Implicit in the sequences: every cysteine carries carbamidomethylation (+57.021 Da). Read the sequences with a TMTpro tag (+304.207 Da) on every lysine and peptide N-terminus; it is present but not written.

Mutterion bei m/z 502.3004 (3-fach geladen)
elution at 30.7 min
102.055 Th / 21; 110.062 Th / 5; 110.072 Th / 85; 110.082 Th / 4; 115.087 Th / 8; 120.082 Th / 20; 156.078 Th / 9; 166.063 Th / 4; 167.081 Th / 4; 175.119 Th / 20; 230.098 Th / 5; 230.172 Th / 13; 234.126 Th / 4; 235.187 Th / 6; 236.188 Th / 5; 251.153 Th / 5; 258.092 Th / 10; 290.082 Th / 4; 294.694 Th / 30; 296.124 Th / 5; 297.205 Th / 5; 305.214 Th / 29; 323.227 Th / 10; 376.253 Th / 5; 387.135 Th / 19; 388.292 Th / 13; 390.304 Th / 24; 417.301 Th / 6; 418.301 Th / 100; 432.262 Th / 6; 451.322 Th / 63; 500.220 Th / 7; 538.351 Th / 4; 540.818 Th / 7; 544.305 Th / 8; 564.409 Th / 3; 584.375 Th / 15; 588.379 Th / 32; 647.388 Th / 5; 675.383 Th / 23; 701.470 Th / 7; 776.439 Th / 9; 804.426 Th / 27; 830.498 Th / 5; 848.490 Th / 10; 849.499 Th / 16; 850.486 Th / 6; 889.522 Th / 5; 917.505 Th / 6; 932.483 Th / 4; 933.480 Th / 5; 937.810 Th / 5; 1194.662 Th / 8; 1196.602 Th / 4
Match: LPCELHK
Assignment confidence: 99%
Modified residues: only the fixed ones; Molecular formula: C55[13C]14H115N13[15N]4O17S; Theoretical neutral mass: 1503.8729 Da; Share of listed intensity explained: 68%; Organism: Mus musculus; Precursor neutral mass: 1503.879 Da; Order not fixed by the main ion series: P2-C3
Explained peaks:
102.055 → immonium E
110.072 → immonium H
230.098 → int. PC-CO
251.153 → int. LH
258.092 → int. PC
290.082 → int. CE
294.694 → y2++
305.214 → intact tag
387.135 → int. PCE
390.304 → a1
418.301 → b1
451.322 → y1
500.220 → int. PCEL
544.305 → y6++
588.379 → y2
647.388 → a3
675.383 → b3
701.470 → y3
804.426 → b4
830.498 → y4
889.522 → a5
917.505 → b5

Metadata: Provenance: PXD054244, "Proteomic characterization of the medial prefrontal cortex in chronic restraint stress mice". The sample material stems from Mus musculus. Recorded for this sample: material: medial prefrontal cortex. The peptides come from proteins digested with trypsin. Which instrument? Orbitrap Fusion Lumos.